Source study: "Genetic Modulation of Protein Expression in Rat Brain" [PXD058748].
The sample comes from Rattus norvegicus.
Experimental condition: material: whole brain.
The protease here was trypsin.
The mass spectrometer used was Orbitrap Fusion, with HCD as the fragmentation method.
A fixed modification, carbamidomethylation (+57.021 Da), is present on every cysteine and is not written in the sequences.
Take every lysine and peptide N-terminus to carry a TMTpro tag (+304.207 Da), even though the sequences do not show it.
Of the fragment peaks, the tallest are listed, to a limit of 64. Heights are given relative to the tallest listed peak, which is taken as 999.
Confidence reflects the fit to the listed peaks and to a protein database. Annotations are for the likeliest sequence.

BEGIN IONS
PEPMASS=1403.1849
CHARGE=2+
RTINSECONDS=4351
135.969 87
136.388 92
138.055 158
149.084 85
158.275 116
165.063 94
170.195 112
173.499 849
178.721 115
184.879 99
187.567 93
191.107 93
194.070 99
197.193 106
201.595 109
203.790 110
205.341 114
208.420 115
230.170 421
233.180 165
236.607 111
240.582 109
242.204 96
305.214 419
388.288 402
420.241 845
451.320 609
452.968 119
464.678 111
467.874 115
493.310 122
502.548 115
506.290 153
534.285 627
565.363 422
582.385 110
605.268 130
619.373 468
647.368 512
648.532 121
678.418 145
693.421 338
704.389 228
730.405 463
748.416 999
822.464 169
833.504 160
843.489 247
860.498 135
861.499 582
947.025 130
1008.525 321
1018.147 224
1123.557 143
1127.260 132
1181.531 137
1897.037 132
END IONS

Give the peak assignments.
y1 (451.320); y2 (565.363); y3 (693.421); y4 (822.464); y6 (1008.525); y7 (1123.557); b1 (420.241); b2 (534.285); b3 (647.368); b4 (748.416); b5 (861.499); b4-H2O (730.405); b5-H2O (843.489); a2 (506.290); a3 (619.373); a5 (833.504); whole tag (305.214)

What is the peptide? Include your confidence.
1. DNLTLWTSDM[+15.9949]QGDGEEQNK	0.90

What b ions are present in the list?
b1, b2, b3, b4 and b5.

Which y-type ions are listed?
y1, y2, y3, y4, y6 and y7.